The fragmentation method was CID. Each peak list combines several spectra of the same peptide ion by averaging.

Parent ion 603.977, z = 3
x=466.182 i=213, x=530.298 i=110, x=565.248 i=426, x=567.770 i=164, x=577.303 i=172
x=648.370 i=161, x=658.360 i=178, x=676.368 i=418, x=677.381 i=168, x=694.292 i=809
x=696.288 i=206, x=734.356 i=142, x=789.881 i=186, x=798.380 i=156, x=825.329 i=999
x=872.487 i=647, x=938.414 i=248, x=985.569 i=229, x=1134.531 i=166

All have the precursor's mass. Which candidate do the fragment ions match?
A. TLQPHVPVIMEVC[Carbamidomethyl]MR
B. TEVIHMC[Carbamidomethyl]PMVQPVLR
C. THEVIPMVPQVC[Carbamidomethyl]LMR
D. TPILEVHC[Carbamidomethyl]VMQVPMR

Candidate A, TLQPHVPVIMEVC[Carbamidomethyl]MR.

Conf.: 0.99
Ions assigned: y3 = 466.182 | internal PHVPV = 530.298 | y4 = 565.248 | y9²⁺ = 567.770 | b5 = 577.303 | a6 = 648.370 | b6-H2O = 658.360 | b6 = 676.368 | b6+i = 677.381 | y5 = 694.292 | y12²⁺ = 734.356 | y13²⁺ = 798.380 | y6 = 825.329 | b8 = 872.487 | y7 = 938.414 | b9 = 985.569 | y9 = 1134.531